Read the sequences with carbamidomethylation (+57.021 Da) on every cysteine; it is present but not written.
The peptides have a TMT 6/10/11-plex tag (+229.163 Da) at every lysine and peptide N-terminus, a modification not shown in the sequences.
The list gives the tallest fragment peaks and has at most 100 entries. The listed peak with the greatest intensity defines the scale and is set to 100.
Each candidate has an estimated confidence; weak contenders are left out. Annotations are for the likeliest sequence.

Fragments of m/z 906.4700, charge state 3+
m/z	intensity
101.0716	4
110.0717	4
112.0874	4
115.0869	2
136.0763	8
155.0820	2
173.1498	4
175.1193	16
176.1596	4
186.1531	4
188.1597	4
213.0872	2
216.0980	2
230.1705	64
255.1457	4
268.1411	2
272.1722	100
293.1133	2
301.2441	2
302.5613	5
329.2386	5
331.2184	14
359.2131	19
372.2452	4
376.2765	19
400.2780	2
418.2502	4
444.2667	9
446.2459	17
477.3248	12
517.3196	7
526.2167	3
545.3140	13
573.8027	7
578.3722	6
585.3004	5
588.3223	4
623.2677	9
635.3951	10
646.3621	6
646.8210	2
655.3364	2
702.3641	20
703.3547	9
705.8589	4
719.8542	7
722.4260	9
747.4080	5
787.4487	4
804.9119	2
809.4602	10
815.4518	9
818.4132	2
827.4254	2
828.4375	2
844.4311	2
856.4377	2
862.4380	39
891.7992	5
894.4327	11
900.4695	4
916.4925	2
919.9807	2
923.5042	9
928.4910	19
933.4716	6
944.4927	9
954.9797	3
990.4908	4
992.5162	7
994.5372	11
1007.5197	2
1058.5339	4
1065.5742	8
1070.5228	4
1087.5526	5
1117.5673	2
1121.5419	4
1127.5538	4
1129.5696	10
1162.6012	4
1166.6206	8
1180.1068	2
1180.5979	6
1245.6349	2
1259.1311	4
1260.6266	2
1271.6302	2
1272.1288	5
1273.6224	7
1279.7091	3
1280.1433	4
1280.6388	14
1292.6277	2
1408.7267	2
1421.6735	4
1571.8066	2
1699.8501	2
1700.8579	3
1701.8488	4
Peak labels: 376.2765: y1 +K, 477.3248: y2 +T, 578.3722: y3 +T, 635.3951: y4 +G, 722.4260: y5 +S, 809.4602: y6 +S, 923.5042: y7 +N, 994.5372: y8 +A, 1065.5742: y9 +A, 1166.6206: y10 +T, 1279.7091: y11 +I, 1571.8066: y13 +YE, 928.4910: y16++ +AGR, 1180.1068: y21++, 359.2131: b1 +E, 446.2459: b2 +S, 545.3140: b3 +V, 646.3621: b4 +T, 747.4080: b5 +T, 862.4380: b6 +D, 933.4716: b7 +A, 990.4908: b8 +G, 573.8027: b9++ +R, 655.3364: b10++ +Y, 719.8542: b11++ +E, 954.9797: b16++, 1070.5228: b19++ +SSG, 919.9807: y16-NH3++, 844.4311: b6-H2O, 1129.5696: b9-NH3, 1292.6277: b10-NH3, 646.8210: b10-NH3++, 1421.6735: b11-NH3, 818.4132: b13-NH3++, 331.2184: a1, 418.2502: a2, 517.3196: a3, 900.4695: precursor-H2O+++, 293.1133: int YE, 112.0874: immonium R-NH3, 136.0763: immonium Y, 230.1705: cleaved tag
Rank 1: ESVTTDAGRYEITAANSSGTTK - 90%
Mods: only the fixed ones | Elemental formula: C108[13C]8H191N29[15N]2O43 | Calculated monoisotopic mass: 2716.3921 Da | Bond coverage: 21 of 21 | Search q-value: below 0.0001 | Protein: Titin (Ttn, A2ASS6) | Species: Mus musculus | Measured neutral mass: 2716.388 Da | Stretches of unproven order: none

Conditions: This one is from Mus musculus. Experimental condition: material: skeletal muscle. Digestion: trypsin. The peptides were measured on Q Exactive HF.